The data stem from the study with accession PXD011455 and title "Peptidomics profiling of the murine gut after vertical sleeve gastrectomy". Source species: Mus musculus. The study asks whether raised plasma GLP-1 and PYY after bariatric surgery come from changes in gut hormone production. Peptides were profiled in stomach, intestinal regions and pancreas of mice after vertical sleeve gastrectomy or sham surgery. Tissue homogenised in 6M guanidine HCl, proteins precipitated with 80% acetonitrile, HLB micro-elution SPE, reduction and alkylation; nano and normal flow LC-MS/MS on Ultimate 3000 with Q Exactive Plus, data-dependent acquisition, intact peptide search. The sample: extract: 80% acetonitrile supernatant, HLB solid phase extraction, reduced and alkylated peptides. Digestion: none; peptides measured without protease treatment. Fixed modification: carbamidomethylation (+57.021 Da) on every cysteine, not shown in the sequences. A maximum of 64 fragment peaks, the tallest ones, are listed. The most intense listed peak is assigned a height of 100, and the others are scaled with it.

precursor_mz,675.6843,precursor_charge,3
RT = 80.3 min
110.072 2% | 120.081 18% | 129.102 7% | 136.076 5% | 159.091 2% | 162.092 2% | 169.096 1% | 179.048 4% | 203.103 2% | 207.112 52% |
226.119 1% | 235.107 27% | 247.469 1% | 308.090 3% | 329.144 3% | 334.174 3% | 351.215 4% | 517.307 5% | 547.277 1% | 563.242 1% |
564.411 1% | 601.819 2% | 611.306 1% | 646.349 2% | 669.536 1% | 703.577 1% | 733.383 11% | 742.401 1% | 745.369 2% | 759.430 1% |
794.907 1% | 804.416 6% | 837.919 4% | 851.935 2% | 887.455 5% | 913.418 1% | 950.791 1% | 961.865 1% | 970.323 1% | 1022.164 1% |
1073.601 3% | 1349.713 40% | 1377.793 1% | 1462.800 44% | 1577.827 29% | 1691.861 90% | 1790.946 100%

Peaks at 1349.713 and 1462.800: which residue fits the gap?
The difference is 113.087, which corresponds to leucine or isoleucine (L/I), residue mass 113.084.

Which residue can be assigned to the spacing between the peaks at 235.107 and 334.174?
The gap comes to 99.067. The residue that fits is valine (V), residue mass 99.068.

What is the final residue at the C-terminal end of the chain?
That is alanine (A).

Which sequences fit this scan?
SFVNDIFERIASEASRLA (0.99)

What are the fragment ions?
1790.946 (y16), 1691.861 (y15), 207.112 (a2), 1462.800 (y13), 1349.713 (y12), 1577.827 (y14), 235.107 (b2), 120.081 (immonium F), 733.383 (y7), 804.416 (y8), 517.307 (y5), 887.455 (y16-NH3++), 837.919 (y15-NH3++), 329.144 (VND internal), 1073.601 (y10), 334.174 (b3), 646.349 (y6), 601.819 (y11++), 563.242 (b5), 611.306 (b10++)

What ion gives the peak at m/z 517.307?
At m/z 517.307 the ion is y5, which denotes the last 5 residues (ASRLA), charge 1+.

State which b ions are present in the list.
b2, b3, b5 and b10.